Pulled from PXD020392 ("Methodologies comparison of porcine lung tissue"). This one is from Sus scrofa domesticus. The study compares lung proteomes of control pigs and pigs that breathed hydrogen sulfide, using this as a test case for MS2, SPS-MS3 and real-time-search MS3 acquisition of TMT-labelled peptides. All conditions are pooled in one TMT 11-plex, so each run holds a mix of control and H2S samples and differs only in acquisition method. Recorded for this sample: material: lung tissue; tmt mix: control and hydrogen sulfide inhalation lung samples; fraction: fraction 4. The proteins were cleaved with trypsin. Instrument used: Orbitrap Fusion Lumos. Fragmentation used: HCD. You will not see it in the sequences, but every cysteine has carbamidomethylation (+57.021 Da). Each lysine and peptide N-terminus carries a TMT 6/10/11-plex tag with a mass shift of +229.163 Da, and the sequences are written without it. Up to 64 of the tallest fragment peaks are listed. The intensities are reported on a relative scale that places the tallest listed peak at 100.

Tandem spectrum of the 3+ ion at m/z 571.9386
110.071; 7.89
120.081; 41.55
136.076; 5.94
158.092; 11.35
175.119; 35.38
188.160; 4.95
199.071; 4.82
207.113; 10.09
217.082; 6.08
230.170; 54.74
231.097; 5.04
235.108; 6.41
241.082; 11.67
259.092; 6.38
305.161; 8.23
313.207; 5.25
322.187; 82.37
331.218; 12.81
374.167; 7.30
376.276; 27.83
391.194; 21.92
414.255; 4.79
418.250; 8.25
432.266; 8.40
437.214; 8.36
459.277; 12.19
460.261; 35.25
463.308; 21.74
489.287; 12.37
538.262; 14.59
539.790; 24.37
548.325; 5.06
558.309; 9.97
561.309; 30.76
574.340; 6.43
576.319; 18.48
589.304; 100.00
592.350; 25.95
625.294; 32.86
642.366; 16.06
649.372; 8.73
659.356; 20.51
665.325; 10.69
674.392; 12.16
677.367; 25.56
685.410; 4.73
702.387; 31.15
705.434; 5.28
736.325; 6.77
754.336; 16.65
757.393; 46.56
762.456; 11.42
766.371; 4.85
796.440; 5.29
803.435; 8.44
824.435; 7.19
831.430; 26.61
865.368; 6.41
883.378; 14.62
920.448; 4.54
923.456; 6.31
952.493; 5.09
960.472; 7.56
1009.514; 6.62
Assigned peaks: 175.12 y1+ +R; 391.19 y3+ +SE; 538.26 y4+ +F; 625.29 y5+ +S; 754.34 y6+ +E; 883.38 y7+ +E; 331.22 b1+ +T; 460.26 b2+ +E; 589.30 b3+ +E; 702.39 b4+ +L; 831.43 b5+ +E; 960.47 b6+ +E; 158.09 y1-NH3+; 374.17 y3-NH3+; 736.33 y6-H2O+; 865.37 y7-H2O+; 432.27 a2+; 561.31 a3+; 674.39 a4+; 803.44 a5+; 199.07 internal ES-H2O; 207.11 internal SF-CO; 217.08 internal ES; 231.10 internal EE-CO; 235.11 internal SF; 241.08 internal EE-H2O; 259.09 internal EE; 120.08 F immonium; 230.17 intact tag
Candidate: TEELEEESFSER
How sure: 99%
Modifications: only the fixed ones; Elemental formula: C69[13C]4H113N16[15N]O30; Theoretical neutral mass: 1712.7944 Da; Precursor error: -0.2 ppm; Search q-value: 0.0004; Species: Sus scrofa; Precursor neutral mass: 1712.794 Da; Stretches of unproven order: S10-E11
Probably mixed in: STASTFQGIESK (3+), giving 376.28 y1+; 418.25 b2+; 463.31 y2+; 489.29 b3+; 576.32 b4+; 592.35 y3+; 677.37 b5+; 705.43 y4+; 762.46 y5+; 824.44 b6+; 952.49 b7+; 1009.51 b8+